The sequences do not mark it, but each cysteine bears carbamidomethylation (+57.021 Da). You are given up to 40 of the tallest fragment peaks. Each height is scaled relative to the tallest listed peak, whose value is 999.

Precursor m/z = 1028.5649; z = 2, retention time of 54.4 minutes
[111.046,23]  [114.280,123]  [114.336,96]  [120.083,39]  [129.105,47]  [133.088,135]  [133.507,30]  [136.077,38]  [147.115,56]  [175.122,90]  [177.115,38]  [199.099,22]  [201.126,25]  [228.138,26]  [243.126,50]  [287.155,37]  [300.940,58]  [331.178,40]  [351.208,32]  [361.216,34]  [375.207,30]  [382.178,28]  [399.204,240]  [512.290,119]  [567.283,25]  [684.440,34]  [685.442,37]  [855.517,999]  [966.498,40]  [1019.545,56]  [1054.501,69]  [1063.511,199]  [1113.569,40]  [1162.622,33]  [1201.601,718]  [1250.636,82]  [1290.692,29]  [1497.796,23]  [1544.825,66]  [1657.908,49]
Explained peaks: y1 +R (175.12); y8 (855.52); y14 (1544.83); y15 +I (1657.91); b3 +(+27.99)-RVD (399.20); b4 +I (512.29); b10 (1201.60); b3-NH3 (382.18); p-H2O++ (1019.55); internal IS (201.13); internal QV (228.14); immonium Y (136.08)
Candidate: (+27.99)-RVDIPSYQVDPGQVISVR (confidence 40%); other (confidence 60%)

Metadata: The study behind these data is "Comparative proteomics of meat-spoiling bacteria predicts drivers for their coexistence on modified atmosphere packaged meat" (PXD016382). The sample: material: bacterial cells; medium: meat simulation medium; time: exponential growth phase. The enzyme used for digestion was trypsin. The peptide ions were fragmented by HCD; the mass spectrometer was Q Exactive HF-X.